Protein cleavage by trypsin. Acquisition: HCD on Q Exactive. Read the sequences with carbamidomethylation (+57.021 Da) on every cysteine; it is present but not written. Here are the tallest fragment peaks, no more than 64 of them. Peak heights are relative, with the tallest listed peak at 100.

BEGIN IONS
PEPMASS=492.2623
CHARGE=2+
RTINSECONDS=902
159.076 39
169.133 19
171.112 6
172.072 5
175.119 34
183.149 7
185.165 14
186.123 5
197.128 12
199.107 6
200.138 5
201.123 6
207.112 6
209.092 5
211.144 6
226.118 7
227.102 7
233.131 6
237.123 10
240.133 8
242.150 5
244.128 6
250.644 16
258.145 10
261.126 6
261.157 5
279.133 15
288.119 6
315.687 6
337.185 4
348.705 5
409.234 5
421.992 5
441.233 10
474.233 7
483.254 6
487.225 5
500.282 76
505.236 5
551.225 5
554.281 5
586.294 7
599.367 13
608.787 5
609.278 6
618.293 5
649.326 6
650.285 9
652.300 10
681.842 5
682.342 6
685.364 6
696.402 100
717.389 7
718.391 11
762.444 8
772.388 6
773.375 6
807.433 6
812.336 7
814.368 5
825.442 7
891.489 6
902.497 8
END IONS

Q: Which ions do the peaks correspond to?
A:
y1: 175.119
y4: 500.282
y4^2+: 250.644
y6: 696.402
y6^2+: 348.705
y7: 825.442
b2: 159.076
b3: 288.119
y7-H2O: 807.433
prec-H2O^2+: 483.254
internal PV-CO: 169.133
internal PL-CO: 183.149
internal PV: 197.128
internal EP-CO: 199.107
internal EP-H2O: 209.092
internal PL: 211.144
internal EP: 227.102

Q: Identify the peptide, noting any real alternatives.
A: SAEPVPLDR - 95%

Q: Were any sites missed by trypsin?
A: No, none.

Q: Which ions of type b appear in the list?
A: b2 and b3.

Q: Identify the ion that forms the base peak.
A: Ion y6 is the peak at m/z 696.402: the last 6 residues (PVPLDR), charge 1+.